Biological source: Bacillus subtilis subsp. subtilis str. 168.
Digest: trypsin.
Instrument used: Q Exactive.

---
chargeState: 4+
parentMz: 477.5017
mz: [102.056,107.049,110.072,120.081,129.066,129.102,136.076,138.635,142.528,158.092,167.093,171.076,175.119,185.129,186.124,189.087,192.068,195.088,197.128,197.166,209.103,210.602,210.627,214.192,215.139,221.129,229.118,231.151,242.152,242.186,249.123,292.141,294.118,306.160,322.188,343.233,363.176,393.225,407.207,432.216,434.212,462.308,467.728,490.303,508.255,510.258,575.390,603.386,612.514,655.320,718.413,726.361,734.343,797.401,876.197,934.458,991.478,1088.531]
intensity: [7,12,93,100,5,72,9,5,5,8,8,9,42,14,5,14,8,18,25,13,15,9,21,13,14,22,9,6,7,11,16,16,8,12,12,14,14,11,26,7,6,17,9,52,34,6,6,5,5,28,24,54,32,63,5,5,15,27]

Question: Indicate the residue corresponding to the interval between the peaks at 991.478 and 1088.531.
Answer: Measured gap 97.053 versus residue mass 97.053: a match to proline (P).

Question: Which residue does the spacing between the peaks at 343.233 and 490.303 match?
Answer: For a gap of 147.070, the match is phenylalanine (F), with residue mass 147.068.

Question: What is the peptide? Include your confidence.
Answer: KITFLDTPGHAAFTTMR, probability 99%

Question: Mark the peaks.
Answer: 175.12 y1; 306.16 y2; 407.21 y3; 508.26 y4; 655.32 y5; 726.36 y6; 797.40 y7; 934.46 y8; 467.73 y8(2+); 991.48 y9; 1088.53 y10; 242.19 b2; 343.23 b3; 490.30 b4; 603.39 b5; 718.41 b6; 158.09 y1-NH3; 214.19 a2; 462.31 a4; 575.39 a5; 167.09 int GH-CO; 195.09 int GH; 197.13 int IT-H2O; 209.10 int HA; 215.14 int IT; 221.13 int TF-CO; 229.12 int LD; 249.12 int TF; 292.14 int PGH; 363.18 int PGHA; 434.21 int PGHAA; 110.07 immonium H; 120.08 immonium F